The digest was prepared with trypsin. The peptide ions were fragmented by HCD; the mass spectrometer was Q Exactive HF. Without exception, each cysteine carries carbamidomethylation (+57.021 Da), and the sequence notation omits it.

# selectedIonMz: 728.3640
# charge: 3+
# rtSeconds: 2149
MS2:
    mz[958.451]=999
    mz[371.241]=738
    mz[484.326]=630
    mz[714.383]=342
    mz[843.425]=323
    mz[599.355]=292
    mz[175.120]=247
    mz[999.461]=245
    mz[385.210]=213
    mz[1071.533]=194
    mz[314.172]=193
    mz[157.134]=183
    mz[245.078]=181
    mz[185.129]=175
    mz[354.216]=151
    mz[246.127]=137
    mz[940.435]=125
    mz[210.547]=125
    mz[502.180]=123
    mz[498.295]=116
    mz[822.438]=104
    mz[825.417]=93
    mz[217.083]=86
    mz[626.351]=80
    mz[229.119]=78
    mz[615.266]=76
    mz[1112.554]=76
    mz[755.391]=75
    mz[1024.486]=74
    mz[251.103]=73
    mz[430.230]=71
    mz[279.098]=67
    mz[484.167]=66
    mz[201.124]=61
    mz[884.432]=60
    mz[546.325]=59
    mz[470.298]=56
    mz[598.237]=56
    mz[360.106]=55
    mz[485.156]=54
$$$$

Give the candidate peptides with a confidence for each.
ALEALQEEDLIDEDDIPVR
ID confidence: near certain
Next best: none found

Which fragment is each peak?
| m/z | ion |
|---|---|
| 958.451 | y8 |
| 371.241 | y3 |
| 484.326 | y4 |
| 714.383 | y6 |
| 843.425 | y7 |
| 599.355 | y5 |
| 175.120 | y1 |
| 999.461 | b9 |
| 385.210 | b4 |
| 1071.533 | y9 |
| 314.172 | b3 |
| 157.134 | a2 |
| 245.078 | internal ED |
| 185.129 | b2 |
| 354.216 | y3-NH3 |
| 940.435 | y8-H2O |
| 502.180 | internal QEED |
| 498.295 | b5 |
| 825.417 | y7-H2O |
| 217.083 | internal ED-CO |
| 626.351 | b6 |
| 229.119 | internal DL |
| 1112.554 | b10 |
| 755.391 | b7 |
| 201.124 | internal DL-CO |
| 884.432 | b8 |
| 470.298 | a5 |
| 360.106 | internal DED |